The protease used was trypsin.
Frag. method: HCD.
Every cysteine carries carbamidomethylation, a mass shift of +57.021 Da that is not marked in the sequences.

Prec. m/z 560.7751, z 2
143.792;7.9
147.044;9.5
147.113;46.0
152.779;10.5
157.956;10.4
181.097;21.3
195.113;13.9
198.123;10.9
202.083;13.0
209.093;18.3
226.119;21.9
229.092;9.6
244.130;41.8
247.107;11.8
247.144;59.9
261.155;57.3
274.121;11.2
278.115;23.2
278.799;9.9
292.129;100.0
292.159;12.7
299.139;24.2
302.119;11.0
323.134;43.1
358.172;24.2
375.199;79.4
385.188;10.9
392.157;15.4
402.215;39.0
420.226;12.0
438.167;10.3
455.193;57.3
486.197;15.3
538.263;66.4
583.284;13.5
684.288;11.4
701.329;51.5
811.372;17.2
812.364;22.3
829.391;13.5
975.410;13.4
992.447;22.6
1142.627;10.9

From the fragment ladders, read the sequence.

Precursor m/z = 560.7751, charge = 2+, neutral mass = 1119.536 Da.

The y-ion series, read from the C-terminus, with a start of 19.018 (water plus a proton):
y1 147.113: +128.095 = K
y2 261.155: +114.042 = N
y3 375.199: +114.044 = N
y4 538.263: +163.064 = Y
y5 701.329: +163.066 = Y
y6 829.391: +128.062 = Q
y7 992.447: +163.056 = Y
What remains between the final y ion and the whole peptide (MH+)? 128.10 = K

b series from the N-terminal end, starting value H+ (1.007):
b? 420.226: +419.219 = a gap (residues unknown)
b? 583.284: +163.058 = Y

Spectrum assigned to KYQYYNNK (calc. 1119.535 Da).

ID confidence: 99%
Peak annotations:
  147.113 y1
  229.092 internal NN
  244.130 y2-NH3
  261.155 y2
  278.115 internal YN
  292.129 internal YQ
  358.172 y3-NH3
  375.199 y3
  392.157 internal YNN
  402.215 b3-H2O
  420.226 b3
  455.193 internal YQY
  538.263 y4
  583.284 b4
  684.288 y5-NH3
  701.329 y5
  812.364 y6-NH3
  829.391 y6
  975.410 y7-NH3
  992.447 y7